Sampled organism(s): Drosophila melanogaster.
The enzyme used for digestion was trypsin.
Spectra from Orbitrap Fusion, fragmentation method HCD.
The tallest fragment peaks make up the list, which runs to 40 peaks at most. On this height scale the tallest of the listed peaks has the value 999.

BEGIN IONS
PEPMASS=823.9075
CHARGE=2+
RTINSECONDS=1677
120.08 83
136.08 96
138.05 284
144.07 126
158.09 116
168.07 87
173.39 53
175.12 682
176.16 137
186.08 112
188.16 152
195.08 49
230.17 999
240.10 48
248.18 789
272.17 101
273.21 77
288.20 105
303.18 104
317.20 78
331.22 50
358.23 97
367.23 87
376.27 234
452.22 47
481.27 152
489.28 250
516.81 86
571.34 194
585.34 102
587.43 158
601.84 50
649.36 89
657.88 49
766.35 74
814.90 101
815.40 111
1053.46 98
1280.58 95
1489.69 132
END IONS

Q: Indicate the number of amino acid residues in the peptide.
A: Peptide length = 12 residues.

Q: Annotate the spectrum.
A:
Y immonium 136.08
y1-NH3+ 158.09
y1+ 175.12
whole tag 230.17
b1+ 367.23
y3+ 452.22
b2+ 481.27
y6+ 766.35
precursor-H2O++ 814.90
precursor-H2O++ 13C 815.40
y9+ 1053.46
y11+ 1280.58

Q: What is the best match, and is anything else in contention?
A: [TMT6plex]-HNIGTENAENYR (very strong)

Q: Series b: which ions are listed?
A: b1 and b2.

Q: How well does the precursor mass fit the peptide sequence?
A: From the calculated m/z, 823.9078, an error of -0.4 ppm follows.

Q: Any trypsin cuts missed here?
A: No, none.